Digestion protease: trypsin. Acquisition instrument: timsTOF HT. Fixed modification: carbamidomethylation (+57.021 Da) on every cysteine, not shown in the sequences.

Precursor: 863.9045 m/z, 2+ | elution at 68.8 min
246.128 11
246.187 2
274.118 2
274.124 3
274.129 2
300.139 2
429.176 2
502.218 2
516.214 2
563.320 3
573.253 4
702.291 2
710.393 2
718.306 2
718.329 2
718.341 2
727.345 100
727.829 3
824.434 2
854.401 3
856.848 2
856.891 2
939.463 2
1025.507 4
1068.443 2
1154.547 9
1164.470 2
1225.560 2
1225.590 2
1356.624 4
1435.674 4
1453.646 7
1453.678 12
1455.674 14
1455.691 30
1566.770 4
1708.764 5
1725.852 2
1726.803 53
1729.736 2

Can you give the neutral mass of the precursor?
Neutral mass: 1725.794 Da; formula: (m/z − 1.00728) × 2.

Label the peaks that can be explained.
{"y13++": 727.345, "parent": 1726.803, "y13": 1453.678, "a2": 246.128, "y10": 1154.547, "y9": 1025.507, "y13-H2O": 1435.674, "b5": 573.253, "y12": 1356.624, "y14": 1566.770, "b2": 274.124, "y5": 563.320, "y11": 1225.590, "y7": 824.434, "int PMA": 300.139, "y13-H2O++": 718.341, "int PMAES": 516.214, "y6": 710.393, "b6": 702.291, "b10": 1164.470, "b4": 502.218}

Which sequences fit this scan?
- CIPMAESNNFSMVVK 99%

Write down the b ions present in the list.
b2, b4, b5, b6 and b10.

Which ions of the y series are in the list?
y5, y6, y7, y9, y10, y11, y12, y13 and y14.

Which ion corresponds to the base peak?
The signal at m/z 727.345 is annotated y13++: the last 13 residues (PMAESNNFSMVVK), charge 2+.

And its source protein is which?
Endolysin (A0A6M4B769, Pseudomonas phage), residues 175 to 189.